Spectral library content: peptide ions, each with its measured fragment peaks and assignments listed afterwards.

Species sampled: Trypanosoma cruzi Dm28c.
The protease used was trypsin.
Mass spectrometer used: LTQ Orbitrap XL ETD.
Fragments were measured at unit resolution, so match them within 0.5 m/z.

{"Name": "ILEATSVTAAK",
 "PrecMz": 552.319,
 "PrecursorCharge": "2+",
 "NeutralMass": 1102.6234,
 "peak_list": [[199.09, 0.171, "a2"], [217.04, 0.051], [227.10, 0.244, "b2"], [333.16, 0.128], [356.26, 0.095, "b3"], [371.15, 0.059], [390.20, 0.086, "y4"], [421.30, 0.049], [425.27, 0.050], [426.25, 0.059], [427.28, 0.084, "b4"], [436.35, 0.066], [442.22, 0.056], [443.21, 0.061], [473.44, 0.105], [478.43, 0.053], [486.11, 0.052], [487.21, 0.140], [488.28, 0.065], [489.29, 0.076, "y5"], [491.30, 0.052], [495.67, 0.103, "y10++"], [500.45, 0.070], [506.27, 0.060], [507.22, 0.051], [508.20, 0.051], [510.27, 0.095, "b5-H2O"], [511.32, 0.054], [515.39, 0.050], [516.27, 0.098], [517.28, 0.065], [518.27, 0.049], [519.45, 0.065], [520.52, 0.076], [521.42, 0.067], [522.51, 0.063], [523.22, 0.071], [524.37, 0.101], [525.38, 0.113], [576.31, 0.185, "y6"], [579.42, 0.066], [628.67, 0.066], [641.31, 0.071], [642.27, 0.105], [643.24, 0.077], [659.47, 0.077], [660.42, 0.052], [677.36, 0.292, "y7"], [678.37, 0.062, "y7 M+1"], [694.37, 0.048], [695.29, 0.049], [696.42, 0.062, "b7-H2O"], [736.10, 0.052], [748.41, 0.332, "y8"], [749.36, 0.071, "y8 M+1"], [771.31, 0.048], [779.52, 0.132], [807.41, 0.068], [859.39, 0.143, "y9-H2O"], [877.38, 1.000, "y9"], [878.38, 0.194, "y9 M+1"], [885.33, 0.152], [886.33, 0.134], [990.47, 0.066, "y10"]]}
Assignment confidence: 0.99

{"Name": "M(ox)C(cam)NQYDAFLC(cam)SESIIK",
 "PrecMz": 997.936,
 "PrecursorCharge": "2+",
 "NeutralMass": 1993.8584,
 "peak_list": [[417.31, 0.092], [550.24, 0.187, "b4"], [589.43, 0.095, "y5"], [658.46, 0.301], [659.33, 0.187], [676.39, 0.299, "y6"], [696.32, 0.101, "b5-NH3"], [713.31, 0.159, "b5"], [811.31, 0.090, "b6-NH3"], [819.44, 0.097, "y7-NH3"], [828.26, 0.189, "b6"], [836.41, 0.744, "y7"], [837.41, 0.346, "y7 M+1"], [852.60, 0.091], [858.48, 0.195], [859.47, 0.125], [865.39, 0.095], [868.48, 0.094], [881.41, 0.108], [882.35, 0.156, "b7-NH3"], [899.26, 0.191, "b7"], [912.17, 0.112], [917.48, 0.120], [931.87, 0.274], [935.62, 0.135], [945.52, 0.741], [946.58, 0.353], [947.44, 0.265], [948.35, 0.107], [949.45, 1.000, "y8"], [950.46, 0.415, "y8 M+1"], [951.57, 0.090], [953.49, 0.089], [957.72, 0.103], [965.50, 0.209], [966.57, 0.219], [970.55, 0.091], [1029.39, 0.179, "b8-NH3"], [1046.40, 0.178, "b8"], [1058.48, 0.183], [1059.61, 0.185], [1096.59, 0.885, "y9"], [1097.63, 0.364, "y9 M+1"], [1129.69, 0.141], [1130.71, 0.137], [1131.73, 0.095], [1142.33, 0.111], [1159.52, 0.194, "b9"], [1160.41, 0.091, "b9 M+1"], [1167.64, 0.641, "y10"], [1168.65, 0.188, "y10 M+1"], [1169.53, 0.088], [1230.69, 0.104], [1231.67, 0.125], [1282.61, 0.860, "y11"], [1283.69, 0.498, "y11 M+1"], [1284.63, 0.109], [1445.70, 0.410, "y12"], [1446.77, 0.263, "y12 M+1"], [1447.73, 0.090], [1573.68, 0.159, "y13"], [1574.78, 0.140, "y13 M+1"], [1687.69, 0.133, "y14"], [1688.82, 0.100, "y14 M+1"]]}
Assignment confidence: 0.99